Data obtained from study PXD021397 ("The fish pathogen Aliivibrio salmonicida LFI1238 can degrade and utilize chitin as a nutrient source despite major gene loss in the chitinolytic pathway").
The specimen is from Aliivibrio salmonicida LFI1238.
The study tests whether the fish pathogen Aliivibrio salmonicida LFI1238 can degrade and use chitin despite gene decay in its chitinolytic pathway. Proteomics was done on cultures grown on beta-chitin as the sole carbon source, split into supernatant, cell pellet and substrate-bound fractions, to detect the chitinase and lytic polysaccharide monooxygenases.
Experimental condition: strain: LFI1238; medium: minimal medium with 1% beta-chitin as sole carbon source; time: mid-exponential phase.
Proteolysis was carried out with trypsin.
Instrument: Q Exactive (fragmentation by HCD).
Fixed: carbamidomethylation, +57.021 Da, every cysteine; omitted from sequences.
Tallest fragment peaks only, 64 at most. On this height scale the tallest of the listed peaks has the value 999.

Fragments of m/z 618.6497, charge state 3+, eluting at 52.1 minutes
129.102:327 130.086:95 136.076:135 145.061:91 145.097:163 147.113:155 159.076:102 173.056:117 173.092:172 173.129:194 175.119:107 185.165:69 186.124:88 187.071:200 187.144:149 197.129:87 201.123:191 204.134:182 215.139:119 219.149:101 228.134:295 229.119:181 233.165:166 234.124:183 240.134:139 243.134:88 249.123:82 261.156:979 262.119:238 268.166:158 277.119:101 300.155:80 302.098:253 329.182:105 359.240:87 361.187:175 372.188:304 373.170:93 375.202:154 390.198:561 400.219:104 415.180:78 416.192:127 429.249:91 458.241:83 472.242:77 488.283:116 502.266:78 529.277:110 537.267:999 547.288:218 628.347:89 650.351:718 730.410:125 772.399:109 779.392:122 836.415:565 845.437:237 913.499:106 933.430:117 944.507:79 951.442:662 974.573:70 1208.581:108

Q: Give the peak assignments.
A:
ion	m/z
y5	537.267
y3	261.156
y6	650.351
y9	951.442
y8	836.415
y4	390.198
y1-H2O	129.102
y4-H2O	372.188
internal-IN	228.134
internal-DGE	302.098
internal-NF	262.119
b5	547.288
internal-GE	187.071
internal-SI-CO	173.129
internal-SI	201.123
internal-NF-CO	234.124
y2	204.134
internal-ID	229.119
internal-NFV	361.187
b2	173.092
a2	145.097
b3-H2O	268.166
y1	147.113
internal-INF	375.202
internal-TI-CO	187.144
y7	779.392
internal-TI	215.139
y9-H2O	933.430
internal-DG	173.056
b5-H2O	529.277
b8-H2O	772.399
y12	1208.581
internal-TIN	329.182
b4	400.219
internal-GE-CO	159.076
internal-FE	277.119
y1-NH3	130.086
y4-NH3	373.170
internal-GS	145.061
b6-H2O	628.347
internal-EL	243.134
y2-H2O	186.124
internal-TI-H2O	197.129
internal-FE-CO	249.123
internal-GEL	300.155
internal-IDGE	415.180

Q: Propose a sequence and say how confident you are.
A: ATINFVGSIDGELFEGGK, 99%